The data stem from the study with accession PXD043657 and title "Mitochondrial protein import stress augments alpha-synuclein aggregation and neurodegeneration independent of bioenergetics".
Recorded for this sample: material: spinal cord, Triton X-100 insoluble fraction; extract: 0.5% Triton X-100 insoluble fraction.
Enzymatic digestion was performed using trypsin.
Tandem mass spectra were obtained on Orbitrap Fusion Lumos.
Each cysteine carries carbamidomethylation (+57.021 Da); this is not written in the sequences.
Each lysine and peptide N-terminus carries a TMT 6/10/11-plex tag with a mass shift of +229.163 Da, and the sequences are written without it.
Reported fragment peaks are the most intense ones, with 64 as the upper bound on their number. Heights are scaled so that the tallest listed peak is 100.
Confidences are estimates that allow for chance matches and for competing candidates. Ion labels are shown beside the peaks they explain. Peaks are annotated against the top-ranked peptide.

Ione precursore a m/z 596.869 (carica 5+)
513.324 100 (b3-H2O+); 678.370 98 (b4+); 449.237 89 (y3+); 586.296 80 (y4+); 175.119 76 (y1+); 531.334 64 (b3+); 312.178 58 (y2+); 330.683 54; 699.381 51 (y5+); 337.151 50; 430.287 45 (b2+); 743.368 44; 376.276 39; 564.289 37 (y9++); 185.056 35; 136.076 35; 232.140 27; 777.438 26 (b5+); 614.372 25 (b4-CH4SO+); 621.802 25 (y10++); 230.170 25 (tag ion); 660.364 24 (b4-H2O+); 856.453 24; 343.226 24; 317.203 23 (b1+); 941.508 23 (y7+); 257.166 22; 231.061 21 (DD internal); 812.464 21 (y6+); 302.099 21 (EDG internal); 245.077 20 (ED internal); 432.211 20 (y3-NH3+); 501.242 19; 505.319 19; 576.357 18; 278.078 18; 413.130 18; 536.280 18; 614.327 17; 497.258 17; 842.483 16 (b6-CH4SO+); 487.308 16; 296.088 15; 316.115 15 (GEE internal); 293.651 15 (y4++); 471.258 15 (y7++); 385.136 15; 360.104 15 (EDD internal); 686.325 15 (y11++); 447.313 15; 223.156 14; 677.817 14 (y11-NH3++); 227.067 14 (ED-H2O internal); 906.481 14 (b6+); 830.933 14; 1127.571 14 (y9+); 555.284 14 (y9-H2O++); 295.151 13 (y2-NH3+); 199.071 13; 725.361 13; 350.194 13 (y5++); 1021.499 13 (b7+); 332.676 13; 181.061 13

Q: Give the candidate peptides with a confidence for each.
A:
1. SLTM[+15.9949]VEDNEDDDEDGEELLHHHR	high

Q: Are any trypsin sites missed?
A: The peptide contains none.

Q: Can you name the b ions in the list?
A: b1, b2, b3, b4, b5, b6 and b7.

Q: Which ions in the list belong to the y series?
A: y1, y2, y3, y4, y5, y6, y7, y9, y10 and y11.

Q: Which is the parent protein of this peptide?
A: Prelamin-A/C (Lmna, P48678), residues 546 to 568; the same sequence is also encoded elsewhere (other genes: 1).